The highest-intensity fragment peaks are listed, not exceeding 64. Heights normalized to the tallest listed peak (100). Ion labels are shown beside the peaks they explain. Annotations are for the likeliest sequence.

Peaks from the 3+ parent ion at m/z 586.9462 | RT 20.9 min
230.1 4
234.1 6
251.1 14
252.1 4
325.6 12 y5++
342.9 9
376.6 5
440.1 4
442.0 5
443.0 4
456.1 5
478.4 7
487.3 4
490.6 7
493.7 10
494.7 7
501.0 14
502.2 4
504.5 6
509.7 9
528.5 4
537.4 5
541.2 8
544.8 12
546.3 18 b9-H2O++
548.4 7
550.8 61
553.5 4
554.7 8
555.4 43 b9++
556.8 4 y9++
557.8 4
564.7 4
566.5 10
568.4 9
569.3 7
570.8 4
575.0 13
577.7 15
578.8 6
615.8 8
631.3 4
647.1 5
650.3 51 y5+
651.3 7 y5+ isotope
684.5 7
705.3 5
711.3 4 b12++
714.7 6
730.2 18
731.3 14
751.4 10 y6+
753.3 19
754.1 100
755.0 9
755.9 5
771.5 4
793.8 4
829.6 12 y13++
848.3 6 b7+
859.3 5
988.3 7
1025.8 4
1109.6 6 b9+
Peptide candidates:
#1 TFRELSNC(cam)TPSQYR	99%
Molecular formula: C74H115N23O25S
Calculated monoisotopic mass: 1757.8155 Da
Precursor mass error: +0.7 ppm
Share of listed intensity explained: 24%
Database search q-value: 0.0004
Source protein: Helix-turn-helix protein (C8U37_104135, A0A2T5INV2)
Position in protein: 252-265
Observed mass: 1757.817 Da

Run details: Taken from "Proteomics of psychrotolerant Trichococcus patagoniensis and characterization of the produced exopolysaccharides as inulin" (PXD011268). The sample under study is from Trichococcus patagoniensis. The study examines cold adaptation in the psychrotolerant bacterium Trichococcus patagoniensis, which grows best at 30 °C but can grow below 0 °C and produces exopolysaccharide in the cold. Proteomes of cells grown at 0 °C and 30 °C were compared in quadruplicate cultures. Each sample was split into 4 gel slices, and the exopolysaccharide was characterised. Sample conditions: strain: DSM 18806T; material: cells; treatment: growth at 30 °C; extract: French press lysate, in-gel tryptic digest; fraction: gel slice c. The sample was digested using trypsin. Mass spectrometer: LTQ Orbitrap. Fragmentation method: CID. The fragment scans are low resolution (about ±0.5 m/z).